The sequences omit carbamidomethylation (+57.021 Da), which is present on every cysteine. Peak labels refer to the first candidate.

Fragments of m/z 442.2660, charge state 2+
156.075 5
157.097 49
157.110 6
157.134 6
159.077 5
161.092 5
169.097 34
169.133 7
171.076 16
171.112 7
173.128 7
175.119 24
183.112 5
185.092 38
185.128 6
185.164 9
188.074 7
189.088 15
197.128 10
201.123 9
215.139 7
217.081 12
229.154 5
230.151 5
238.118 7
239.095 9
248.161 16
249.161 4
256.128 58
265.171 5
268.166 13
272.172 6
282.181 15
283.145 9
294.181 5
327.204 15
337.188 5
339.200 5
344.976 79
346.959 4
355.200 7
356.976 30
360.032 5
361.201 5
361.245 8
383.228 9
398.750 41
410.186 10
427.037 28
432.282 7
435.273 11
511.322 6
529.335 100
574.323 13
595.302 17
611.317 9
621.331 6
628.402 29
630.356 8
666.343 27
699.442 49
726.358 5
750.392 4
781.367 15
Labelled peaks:
y2 +TK: 248.161
y3 +L: 361.245
y4 +A: 432.282
y5 +P: 529.335
y5(2+): 265.171
y6 +V: 628.402
y7 +A: 699.442
y8(2+) +P: 398.750
b2 +SP: 185.092
b3 +A: 256.128
b4 +V: 355.200
y2-H2O: 230.151
y5-H2O: 511.322
b3-H2O: 238.118
b4-H2O: 337.188
a2: 157.097
a4: 327.204
internal AL-CO: 157.134
internal PA: 169.097
internal VP-CO: 169.133
internal AV: 171.112
internal AL: 185.128
internal VP: 197.128
internal LT: 215.139
internal PAV: 268.166
internal PAL: 282.181
internal AVPA: 339.200
internal PALT: 383.228
Peptide: SPAVPALTK
Confidence: 99%
Competing matches: -
Modified residues: none; Monoisotopic mass: 882.5175 Da; Precursor error: -0.0 ppm; Matched intensity: 56%; Backbone bonds with an ion: 7 of 8; Order not fixed by the main ion series: T8-K9

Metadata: Organism(s): Nicotiana benthamiana. Cleaved with trypsin. Precursors were fragmented using HCD; instrument: Q Exactive.